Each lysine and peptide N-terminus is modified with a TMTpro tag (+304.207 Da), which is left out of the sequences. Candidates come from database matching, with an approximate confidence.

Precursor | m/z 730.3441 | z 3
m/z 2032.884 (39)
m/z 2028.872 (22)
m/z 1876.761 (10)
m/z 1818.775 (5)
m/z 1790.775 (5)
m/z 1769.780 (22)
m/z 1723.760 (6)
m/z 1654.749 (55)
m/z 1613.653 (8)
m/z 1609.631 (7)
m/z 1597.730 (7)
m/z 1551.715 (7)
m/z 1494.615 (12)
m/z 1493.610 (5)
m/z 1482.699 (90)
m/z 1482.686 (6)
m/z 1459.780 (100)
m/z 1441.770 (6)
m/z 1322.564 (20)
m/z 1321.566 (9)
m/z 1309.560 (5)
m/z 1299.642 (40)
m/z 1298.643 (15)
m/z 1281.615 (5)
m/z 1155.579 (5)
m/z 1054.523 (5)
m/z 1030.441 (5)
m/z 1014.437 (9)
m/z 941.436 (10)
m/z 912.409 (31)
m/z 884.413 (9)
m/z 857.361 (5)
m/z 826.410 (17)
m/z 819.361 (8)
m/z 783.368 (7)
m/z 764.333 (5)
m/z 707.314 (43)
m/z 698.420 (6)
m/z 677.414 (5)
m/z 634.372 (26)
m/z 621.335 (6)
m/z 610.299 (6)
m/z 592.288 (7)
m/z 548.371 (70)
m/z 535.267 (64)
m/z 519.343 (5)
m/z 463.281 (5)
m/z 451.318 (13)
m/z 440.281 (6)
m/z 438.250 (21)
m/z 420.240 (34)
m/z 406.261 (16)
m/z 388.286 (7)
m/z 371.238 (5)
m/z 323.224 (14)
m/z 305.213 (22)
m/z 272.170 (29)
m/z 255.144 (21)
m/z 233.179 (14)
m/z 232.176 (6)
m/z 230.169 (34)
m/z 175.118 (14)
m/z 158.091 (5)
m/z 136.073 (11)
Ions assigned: 175.12 = y1 +R | 1482.70 = y12 | 1597.73 = y13 +D | 1654.75 = y14 +G | 1769.78 = y15 +D | 420.24 = b1 +D | 535.27 = b2 +D | 592.29 = b3 +G | 707.31 = b4 +D | 158.09 = y1-17 | 819.36 = y14-17(2+) | 305.21 = whole tag
Assignment: DDGDTVTDFMAQERER, probability 0.45
Measured neutral mass: 2188.010 Da

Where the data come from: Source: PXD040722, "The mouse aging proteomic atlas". Source species: Mus musculus. Experimental condition: strain: C57BL/6J; genotype: wild type; mixed in run: ages 6, 15, 24 and 30 months. Proteins were subjected to digestion with trypsin. Tandem mass spectra were obtained on Orbitrap Fusion Lumos.